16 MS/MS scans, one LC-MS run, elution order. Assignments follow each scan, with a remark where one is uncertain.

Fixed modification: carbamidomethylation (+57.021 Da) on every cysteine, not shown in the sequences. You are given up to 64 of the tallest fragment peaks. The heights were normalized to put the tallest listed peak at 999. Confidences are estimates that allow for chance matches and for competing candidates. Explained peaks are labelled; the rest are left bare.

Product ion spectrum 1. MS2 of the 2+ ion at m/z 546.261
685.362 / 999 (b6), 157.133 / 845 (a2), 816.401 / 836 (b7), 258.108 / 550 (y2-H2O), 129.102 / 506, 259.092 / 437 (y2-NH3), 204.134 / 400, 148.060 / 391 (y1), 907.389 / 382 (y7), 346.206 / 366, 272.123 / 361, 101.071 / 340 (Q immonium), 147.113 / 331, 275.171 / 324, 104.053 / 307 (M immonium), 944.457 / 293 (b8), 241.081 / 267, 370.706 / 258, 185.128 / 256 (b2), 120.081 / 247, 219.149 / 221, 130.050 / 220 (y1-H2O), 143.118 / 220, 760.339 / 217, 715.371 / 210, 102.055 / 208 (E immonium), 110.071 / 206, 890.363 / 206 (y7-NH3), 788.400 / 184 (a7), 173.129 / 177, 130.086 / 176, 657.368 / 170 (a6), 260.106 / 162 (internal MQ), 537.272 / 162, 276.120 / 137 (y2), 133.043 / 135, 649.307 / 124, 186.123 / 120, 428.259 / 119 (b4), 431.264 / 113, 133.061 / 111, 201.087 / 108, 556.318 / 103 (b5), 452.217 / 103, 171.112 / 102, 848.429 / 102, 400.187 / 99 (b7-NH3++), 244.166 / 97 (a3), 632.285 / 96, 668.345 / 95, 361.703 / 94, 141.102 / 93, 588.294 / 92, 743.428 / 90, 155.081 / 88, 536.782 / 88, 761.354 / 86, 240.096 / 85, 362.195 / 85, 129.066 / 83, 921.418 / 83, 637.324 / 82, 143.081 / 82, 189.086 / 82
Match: ALSRQEMQE (secure)
Molecular formula: C43H74N14O17S
Explained intensity: 51%
Peptide ends: one end was not made by the enzyme

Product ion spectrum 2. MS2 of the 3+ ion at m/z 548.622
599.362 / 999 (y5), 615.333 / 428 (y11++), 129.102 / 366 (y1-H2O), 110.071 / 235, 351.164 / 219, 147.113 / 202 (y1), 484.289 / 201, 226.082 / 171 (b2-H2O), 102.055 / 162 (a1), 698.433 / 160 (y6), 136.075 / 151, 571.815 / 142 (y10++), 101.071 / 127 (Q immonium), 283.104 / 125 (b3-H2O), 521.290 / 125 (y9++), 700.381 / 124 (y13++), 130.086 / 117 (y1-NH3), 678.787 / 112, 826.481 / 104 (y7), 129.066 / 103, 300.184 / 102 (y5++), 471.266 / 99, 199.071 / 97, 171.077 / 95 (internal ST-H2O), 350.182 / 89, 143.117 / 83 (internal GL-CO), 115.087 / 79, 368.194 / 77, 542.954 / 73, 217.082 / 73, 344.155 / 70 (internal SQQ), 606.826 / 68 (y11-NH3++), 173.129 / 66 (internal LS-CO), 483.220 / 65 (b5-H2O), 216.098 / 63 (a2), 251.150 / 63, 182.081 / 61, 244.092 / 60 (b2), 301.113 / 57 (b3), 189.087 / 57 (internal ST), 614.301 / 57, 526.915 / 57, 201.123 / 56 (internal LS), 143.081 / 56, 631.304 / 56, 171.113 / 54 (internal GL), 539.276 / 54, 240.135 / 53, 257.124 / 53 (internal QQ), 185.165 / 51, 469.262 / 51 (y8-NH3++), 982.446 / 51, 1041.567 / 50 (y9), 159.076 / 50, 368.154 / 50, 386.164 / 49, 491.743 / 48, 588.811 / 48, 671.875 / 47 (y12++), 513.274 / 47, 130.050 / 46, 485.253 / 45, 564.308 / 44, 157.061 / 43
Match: ENGLSTSQQVPAQRK picked at isotope +1 (secure)
Molecular formula: C67H115N23O25
Explained intensity: 63%

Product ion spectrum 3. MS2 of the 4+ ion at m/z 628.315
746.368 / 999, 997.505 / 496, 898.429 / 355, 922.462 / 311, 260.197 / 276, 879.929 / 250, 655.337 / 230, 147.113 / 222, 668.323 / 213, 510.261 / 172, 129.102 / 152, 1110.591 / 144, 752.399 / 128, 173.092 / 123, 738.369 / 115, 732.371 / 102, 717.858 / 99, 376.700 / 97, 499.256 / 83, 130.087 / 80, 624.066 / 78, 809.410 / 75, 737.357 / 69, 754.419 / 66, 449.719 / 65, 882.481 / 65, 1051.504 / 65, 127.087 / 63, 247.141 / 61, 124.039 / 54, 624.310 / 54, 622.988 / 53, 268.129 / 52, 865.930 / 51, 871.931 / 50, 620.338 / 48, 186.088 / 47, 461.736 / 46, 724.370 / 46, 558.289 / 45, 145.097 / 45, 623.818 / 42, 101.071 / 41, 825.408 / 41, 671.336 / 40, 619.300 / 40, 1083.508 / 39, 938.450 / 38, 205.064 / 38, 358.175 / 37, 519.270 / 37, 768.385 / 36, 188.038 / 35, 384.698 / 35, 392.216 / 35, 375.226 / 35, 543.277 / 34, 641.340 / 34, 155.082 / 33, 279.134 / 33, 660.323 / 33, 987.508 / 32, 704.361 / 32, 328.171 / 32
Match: unknown

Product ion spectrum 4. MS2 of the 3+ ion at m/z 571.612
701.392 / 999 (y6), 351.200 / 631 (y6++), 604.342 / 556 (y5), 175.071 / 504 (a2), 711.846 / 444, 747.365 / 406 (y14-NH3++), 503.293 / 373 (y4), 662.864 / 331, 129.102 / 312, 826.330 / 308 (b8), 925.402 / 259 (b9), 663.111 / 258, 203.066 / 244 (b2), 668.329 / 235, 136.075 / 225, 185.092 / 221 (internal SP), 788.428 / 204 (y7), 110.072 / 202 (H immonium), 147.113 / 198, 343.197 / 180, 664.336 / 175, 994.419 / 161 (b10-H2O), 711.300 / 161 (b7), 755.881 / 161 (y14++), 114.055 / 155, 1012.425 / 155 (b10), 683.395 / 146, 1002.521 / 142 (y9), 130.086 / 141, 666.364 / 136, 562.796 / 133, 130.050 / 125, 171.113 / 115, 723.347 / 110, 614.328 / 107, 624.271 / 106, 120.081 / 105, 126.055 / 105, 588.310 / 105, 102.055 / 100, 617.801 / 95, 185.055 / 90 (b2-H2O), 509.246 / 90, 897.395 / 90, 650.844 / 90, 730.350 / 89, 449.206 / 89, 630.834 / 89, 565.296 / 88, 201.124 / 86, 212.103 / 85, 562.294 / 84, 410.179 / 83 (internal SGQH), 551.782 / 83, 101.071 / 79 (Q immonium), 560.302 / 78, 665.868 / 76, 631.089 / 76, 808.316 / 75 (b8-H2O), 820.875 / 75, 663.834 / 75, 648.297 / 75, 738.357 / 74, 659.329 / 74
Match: DSSGQHVDVSPTSQRL (probable)
Molecular formula: C69H113N23O28
Explained intensity: 51%
Peptide ends: one end was not made by the enzyme

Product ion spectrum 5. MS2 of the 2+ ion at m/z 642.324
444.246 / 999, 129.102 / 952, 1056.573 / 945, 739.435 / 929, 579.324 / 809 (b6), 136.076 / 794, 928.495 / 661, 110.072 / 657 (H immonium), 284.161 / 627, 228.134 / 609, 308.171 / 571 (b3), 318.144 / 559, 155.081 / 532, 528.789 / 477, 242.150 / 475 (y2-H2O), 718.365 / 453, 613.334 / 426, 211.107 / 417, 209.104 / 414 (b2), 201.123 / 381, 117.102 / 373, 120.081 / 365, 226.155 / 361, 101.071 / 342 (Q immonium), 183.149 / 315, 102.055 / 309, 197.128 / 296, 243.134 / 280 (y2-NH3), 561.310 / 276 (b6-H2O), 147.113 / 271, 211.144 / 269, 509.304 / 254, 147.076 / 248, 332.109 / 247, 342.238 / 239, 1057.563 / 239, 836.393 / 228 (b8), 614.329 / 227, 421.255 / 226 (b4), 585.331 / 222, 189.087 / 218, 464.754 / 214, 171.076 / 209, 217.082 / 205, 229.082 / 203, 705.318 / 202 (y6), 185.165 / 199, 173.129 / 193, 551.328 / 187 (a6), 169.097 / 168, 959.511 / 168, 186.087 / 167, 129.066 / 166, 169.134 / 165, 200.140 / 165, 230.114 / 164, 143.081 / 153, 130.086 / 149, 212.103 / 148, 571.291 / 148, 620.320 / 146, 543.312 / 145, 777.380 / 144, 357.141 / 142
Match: AHVIGTPCSTQI (favoured)

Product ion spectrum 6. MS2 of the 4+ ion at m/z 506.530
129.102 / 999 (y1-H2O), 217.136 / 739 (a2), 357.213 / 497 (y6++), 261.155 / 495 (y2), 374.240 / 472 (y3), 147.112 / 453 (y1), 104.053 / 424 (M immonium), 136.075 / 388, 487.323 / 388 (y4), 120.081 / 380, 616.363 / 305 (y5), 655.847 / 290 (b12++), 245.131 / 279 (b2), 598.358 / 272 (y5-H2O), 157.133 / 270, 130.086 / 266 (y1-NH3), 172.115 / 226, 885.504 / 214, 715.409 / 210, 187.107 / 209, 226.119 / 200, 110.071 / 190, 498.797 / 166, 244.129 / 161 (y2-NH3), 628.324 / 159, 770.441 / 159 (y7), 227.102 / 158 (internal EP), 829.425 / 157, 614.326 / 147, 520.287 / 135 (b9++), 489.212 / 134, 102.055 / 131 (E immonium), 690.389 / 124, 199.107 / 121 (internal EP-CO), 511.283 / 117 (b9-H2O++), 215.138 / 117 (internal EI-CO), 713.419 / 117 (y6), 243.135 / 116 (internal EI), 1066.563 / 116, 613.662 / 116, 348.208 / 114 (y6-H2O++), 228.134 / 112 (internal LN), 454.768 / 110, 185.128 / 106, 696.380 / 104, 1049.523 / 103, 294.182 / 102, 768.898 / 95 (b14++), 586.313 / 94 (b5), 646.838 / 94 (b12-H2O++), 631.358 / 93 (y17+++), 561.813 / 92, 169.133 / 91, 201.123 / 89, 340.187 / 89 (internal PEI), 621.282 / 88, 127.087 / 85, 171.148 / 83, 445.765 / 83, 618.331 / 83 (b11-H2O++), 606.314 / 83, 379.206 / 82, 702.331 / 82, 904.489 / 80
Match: MLNAREPKVVN(+0.98)GPEILNK (probable)
Molecular formula: C88H151N25O27S
Explained intensity: 62%

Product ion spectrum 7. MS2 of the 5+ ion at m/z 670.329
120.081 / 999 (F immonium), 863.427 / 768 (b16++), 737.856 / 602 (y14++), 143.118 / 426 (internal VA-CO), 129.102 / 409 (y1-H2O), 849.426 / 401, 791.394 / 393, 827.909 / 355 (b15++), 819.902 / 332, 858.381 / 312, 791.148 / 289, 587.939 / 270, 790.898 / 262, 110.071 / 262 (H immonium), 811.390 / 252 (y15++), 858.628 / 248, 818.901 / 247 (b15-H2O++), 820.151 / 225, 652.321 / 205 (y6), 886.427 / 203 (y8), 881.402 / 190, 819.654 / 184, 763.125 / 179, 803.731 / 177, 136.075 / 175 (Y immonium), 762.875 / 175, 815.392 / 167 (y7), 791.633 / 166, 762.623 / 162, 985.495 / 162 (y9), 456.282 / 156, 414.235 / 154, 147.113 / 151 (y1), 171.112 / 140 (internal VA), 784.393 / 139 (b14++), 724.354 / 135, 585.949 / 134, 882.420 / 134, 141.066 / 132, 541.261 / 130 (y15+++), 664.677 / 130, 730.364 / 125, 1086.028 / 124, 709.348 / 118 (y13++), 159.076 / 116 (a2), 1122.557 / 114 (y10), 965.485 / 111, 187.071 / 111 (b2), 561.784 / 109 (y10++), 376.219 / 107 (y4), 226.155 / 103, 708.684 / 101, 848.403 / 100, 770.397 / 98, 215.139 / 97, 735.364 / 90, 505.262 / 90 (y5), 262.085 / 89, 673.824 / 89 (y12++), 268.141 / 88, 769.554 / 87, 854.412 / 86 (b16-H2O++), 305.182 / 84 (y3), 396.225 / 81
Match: ADLESQRQVPRSEASAFGASHHVAYFEASAK picked at isotope +1 (secure)
Molecular formula: C145H220N44O48
Explained intensity: 52%

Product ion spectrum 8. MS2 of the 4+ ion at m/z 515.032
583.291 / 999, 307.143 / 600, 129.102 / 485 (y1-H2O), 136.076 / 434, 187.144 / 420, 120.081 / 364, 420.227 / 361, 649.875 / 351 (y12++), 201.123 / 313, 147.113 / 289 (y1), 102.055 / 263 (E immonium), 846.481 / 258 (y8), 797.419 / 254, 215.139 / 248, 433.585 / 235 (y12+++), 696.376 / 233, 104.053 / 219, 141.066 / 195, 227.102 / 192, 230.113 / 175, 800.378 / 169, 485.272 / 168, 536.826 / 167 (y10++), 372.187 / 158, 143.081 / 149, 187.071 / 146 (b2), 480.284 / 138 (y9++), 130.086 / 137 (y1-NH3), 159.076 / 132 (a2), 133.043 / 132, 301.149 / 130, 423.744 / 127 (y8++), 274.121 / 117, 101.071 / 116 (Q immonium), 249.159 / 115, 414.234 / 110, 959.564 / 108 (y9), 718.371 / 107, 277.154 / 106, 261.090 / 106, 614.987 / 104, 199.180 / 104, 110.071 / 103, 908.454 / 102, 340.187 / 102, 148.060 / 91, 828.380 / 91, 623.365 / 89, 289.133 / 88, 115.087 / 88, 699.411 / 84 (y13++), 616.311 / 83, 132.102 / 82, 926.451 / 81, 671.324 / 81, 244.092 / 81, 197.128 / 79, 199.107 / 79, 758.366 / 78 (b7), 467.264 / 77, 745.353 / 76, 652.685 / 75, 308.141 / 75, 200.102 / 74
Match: ADDQTKVPEIISSIRQAGK picked at isotope +1 (probable)
Molecular formula: C87H150N26O31
Explained intensity: 27%

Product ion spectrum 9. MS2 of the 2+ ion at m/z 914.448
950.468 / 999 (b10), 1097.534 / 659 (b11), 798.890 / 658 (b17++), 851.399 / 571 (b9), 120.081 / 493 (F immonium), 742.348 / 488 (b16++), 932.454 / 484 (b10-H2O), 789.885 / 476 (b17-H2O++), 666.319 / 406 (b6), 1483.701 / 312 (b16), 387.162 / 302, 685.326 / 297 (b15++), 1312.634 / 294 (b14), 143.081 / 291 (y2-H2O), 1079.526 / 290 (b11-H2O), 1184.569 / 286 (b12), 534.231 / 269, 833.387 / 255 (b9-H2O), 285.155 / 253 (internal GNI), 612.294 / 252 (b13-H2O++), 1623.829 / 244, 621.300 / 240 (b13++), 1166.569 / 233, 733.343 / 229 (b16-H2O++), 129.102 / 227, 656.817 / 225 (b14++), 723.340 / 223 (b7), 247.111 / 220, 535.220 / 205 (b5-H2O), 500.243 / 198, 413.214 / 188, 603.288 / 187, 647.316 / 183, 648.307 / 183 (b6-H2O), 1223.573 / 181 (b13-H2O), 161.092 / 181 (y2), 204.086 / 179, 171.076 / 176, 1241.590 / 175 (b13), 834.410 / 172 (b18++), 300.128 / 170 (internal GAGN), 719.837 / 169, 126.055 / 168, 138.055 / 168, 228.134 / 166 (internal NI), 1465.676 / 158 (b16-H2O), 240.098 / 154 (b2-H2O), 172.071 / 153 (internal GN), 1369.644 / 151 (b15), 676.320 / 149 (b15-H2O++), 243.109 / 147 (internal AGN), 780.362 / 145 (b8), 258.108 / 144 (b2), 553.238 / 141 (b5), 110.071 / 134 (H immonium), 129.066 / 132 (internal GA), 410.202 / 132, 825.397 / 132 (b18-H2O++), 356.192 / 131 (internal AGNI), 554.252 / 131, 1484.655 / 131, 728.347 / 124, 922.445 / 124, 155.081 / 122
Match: EQASHLGGAVFSGAGNIAAA (secure)
Molecular formula: C78H122N24O27
Explained intensity: 76%
Peptide ends: one end was not made by the enzyme

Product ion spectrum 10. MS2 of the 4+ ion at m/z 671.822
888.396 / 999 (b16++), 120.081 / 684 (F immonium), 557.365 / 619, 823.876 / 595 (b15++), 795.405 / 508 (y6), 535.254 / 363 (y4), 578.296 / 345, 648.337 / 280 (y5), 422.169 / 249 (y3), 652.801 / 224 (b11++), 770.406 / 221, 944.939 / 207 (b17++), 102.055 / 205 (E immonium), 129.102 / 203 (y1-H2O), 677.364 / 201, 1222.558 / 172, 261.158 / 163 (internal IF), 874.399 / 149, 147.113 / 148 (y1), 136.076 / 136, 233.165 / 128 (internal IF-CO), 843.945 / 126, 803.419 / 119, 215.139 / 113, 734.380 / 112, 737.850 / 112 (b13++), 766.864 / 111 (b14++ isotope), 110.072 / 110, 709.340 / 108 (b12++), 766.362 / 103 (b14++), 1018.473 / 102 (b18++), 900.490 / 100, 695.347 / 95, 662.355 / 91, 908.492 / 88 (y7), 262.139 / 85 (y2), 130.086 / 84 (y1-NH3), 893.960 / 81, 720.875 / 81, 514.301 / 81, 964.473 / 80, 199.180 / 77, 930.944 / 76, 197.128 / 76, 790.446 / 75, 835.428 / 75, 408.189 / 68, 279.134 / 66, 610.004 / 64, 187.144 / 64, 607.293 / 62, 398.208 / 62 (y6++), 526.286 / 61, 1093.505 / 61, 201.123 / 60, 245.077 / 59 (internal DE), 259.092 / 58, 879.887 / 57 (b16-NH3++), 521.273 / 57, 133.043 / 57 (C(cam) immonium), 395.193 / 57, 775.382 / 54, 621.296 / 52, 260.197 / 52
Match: ICRVNRNSGSCLGGDEIFLLCDK picked at isotope +1 (secure)
Molecular formula: C110H183N35O37S3
Explained intensity: 58%

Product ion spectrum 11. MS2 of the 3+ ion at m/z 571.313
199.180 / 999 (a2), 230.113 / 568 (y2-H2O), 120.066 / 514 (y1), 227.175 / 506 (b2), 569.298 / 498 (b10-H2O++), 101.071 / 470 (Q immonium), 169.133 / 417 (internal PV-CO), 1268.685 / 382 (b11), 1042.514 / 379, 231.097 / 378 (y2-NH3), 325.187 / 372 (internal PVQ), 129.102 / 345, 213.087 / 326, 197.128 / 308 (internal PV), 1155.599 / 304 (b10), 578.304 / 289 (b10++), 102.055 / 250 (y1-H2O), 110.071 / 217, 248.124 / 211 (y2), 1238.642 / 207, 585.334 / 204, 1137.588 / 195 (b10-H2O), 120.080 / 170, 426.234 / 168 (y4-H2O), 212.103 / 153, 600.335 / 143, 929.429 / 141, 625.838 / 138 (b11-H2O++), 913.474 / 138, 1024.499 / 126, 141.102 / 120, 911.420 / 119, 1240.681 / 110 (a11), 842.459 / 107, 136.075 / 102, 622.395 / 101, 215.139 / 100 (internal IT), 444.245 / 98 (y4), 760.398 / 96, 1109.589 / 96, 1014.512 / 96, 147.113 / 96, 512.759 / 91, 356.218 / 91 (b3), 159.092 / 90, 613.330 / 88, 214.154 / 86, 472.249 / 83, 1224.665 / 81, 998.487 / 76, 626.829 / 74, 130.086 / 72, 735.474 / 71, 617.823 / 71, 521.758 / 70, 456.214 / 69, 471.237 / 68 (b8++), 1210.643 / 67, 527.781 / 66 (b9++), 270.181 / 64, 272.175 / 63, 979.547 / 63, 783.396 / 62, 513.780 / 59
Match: LLEGEENRITIPVQT (secure)
Molecular formula: C74H126N20O26
Explained intensity: 61%
Peptide ends: one end was not made by the enzyme

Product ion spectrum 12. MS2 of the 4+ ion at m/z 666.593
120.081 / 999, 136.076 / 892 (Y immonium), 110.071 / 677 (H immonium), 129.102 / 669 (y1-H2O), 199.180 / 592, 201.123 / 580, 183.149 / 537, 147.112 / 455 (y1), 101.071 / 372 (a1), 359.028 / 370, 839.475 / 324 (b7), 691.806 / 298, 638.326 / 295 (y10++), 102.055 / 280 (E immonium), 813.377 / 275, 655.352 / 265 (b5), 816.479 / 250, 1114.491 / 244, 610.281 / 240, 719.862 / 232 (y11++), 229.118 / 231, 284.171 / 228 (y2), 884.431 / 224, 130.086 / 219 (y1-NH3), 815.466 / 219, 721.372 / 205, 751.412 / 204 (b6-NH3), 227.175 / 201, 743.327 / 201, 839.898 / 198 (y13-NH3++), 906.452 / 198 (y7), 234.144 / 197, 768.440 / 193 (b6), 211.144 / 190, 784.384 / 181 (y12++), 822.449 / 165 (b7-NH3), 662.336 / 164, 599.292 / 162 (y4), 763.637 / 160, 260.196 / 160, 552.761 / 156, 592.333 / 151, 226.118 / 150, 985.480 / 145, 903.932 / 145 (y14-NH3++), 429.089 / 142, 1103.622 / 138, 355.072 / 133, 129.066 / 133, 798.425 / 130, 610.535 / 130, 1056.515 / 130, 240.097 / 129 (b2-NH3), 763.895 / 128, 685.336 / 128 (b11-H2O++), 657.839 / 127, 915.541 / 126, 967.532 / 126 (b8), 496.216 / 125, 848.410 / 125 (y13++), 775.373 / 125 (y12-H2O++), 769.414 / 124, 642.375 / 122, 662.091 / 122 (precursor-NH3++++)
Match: QQRLELAQQEYQQLHAVWEHK picked at isotope +1 (secure)
Molecular formula: C118H180N36O35
Explained intensity: 45%

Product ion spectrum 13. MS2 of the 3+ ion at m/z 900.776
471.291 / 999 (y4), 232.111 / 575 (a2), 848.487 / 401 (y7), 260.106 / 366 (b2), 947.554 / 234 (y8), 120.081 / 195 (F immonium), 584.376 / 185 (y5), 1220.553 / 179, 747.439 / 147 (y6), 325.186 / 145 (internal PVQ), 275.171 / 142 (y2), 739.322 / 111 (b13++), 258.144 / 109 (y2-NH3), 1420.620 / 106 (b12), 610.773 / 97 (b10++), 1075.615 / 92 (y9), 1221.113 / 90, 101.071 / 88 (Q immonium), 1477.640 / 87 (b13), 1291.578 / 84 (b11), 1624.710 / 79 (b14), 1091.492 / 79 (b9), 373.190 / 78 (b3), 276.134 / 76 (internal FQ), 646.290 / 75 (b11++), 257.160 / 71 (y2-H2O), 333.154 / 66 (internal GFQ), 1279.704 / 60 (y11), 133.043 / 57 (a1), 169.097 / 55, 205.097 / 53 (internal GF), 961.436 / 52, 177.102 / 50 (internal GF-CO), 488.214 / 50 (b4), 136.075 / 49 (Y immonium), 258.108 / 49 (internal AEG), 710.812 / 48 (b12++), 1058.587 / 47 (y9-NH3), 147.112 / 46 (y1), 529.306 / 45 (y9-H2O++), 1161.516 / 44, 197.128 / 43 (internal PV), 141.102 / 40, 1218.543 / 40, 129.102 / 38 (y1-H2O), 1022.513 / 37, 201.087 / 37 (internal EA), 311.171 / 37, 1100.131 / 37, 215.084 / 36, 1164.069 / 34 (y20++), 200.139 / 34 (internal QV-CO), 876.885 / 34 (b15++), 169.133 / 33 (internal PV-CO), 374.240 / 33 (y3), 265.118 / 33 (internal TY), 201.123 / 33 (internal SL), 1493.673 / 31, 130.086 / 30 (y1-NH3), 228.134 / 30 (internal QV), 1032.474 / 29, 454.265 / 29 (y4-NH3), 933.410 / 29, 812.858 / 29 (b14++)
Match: CVLDSCRSLEAEGFQVTYLPVQK picked at isotope +1 (secure)
Molecular formula: C117H187N31O38S2
Explained intensity: 89%

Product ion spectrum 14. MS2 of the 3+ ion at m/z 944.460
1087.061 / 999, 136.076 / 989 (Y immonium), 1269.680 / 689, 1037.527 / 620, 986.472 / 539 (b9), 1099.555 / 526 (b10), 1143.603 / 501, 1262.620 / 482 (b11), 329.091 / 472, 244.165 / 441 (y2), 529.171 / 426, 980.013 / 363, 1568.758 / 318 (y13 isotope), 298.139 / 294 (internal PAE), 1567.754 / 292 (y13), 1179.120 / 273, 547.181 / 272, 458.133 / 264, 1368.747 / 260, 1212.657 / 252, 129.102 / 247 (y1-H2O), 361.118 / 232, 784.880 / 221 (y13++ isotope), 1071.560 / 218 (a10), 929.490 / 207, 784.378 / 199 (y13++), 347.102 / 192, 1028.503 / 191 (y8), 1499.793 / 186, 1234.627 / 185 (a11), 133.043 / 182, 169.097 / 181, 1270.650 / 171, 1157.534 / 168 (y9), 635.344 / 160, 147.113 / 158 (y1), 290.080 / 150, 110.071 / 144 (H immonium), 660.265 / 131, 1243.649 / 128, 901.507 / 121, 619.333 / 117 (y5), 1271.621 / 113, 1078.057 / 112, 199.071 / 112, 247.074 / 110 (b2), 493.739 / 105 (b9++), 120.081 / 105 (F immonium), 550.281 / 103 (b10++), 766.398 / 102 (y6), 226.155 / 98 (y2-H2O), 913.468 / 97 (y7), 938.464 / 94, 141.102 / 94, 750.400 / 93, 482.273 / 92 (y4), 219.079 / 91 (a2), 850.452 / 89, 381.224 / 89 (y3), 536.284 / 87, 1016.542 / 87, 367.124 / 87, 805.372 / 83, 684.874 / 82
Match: DMIIRGGENIYPAELEDFFHTHPK picked at isotope +2 (secure)
Molecular formula: C128H189N33O38S
Explained intensity: 44%

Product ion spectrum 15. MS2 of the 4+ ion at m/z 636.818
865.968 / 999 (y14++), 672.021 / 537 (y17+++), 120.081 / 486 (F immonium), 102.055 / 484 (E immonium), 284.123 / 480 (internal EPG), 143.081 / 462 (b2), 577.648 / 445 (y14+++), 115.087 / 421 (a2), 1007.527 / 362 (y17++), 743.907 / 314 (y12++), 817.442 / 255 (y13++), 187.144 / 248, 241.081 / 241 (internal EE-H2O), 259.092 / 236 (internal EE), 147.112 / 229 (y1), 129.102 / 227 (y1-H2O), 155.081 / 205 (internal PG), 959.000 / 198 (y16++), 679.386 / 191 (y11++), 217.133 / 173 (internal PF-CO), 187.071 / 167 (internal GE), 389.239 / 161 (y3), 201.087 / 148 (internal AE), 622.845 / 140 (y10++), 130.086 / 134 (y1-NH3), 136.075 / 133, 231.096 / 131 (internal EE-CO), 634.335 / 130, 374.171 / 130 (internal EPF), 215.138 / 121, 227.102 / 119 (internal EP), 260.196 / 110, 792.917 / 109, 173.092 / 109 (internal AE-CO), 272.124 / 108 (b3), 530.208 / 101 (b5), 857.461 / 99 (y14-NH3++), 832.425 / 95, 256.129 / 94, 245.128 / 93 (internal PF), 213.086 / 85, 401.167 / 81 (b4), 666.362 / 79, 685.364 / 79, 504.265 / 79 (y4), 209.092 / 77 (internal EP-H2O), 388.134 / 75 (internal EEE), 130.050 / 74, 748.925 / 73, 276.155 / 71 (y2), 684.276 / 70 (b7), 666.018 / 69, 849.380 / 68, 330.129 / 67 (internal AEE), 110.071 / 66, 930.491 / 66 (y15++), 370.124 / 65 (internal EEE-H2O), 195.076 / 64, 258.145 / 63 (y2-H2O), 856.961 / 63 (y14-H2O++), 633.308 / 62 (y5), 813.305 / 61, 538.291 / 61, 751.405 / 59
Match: AAEEEPGEPFEIVERVKEDLEK picked at isotope +1 (secure)
Molecular formula: C111H175N27O41
Explained intensity: 83%

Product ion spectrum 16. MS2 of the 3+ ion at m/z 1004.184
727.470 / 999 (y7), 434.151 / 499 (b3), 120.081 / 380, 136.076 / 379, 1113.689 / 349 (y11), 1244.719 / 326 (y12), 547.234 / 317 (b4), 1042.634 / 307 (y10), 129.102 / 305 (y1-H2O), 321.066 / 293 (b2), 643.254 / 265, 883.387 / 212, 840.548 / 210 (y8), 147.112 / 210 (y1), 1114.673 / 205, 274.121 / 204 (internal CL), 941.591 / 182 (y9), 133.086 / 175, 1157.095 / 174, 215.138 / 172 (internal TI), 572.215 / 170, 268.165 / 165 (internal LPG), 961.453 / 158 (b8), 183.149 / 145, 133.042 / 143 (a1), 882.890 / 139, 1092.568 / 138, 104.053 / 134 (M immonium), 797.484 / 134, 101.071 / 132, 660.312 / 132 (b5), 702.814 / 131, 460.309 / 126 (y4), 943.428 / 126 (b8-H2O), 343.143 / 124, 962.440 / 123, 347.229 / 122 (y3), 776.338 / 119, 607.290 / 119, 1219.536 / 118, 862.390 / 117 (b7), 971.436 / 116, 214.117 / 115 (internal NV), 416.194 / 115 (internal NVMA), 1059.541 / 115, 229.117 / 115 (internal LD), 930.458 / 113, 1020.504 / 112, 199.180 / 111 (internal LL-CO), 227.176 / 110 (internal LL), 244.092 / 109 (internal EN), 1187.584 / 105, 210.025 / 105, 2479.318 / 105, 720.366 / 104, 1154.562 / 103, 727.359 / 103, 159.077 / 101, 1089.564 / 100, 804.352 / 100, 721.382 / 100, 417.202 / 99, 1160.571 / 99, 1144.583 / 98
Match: CCLLLDSVCSTIENVMATTLPGLLTVK picked at isotope +2 (probable)
Molecular formula: C128H222N32O42S4
Explained intensity: 55%

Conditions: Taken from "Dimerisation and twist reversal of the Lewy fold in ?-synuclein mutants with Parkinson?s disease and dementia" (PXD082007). organism=Homo sapiens. The sample: material: brain; extract: sarkosyl-insoluble fraction; method: label-free LC-MS/MS, Q Exactive Plus. The sample was digested using trypsin. Dissociation method: HCD.